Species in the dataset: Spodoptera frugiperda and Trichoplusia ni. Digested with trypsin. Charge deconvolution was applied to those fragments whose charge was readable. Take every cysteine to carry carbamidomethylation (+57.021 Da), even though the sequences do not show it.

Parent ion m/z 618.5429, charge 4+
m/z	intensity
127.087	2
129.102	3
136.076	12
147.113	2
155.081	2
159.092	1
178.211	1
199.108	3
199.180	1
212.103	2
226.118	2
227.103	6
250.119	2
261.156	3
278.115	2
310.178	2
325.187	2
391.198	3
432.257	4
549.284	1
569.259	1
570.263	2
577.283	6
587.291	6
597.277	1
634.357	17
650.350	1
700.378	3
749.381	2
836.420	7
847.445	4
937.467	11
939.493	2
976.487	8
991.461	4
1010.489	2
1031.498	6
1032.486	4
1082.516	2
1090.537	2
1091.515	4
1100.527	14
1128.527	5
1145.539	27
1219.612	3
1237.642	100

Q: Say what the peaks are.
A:
* 147.113 = y1 +K
* 310.178 = y2 +Y
* 634.357 = y5 +PNL
* 749.381 = y6 +D
* 836.420 = y7 +S
* 937.467 = y8 +T
* 1100.527 = y9 +Y
* 155.081 = b2 +GP
* 577.283 = b5 +WVH
* 1031.498 = b9
* 1145.539 = b10 +N
* 129.102 = y1-H2O
* 1082.516 = y9-H2O
* 1128.527 = b10-NH3
* 127.087 = a2
* 325.187 = int. PNL
* 391.198 = int. NLY
* 569.259 = int. PEIDN
* 136.076 = Y immonium
* 159.092 = W immonium

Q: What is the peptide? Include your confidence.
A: GPWVHPEIDNPEYTSDPNLYK (confidence 99%)

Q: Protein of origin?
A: Calreticulin (LOC113502294, A0A7E5WGW4, Trichoplusia ni), residues 287 to 307.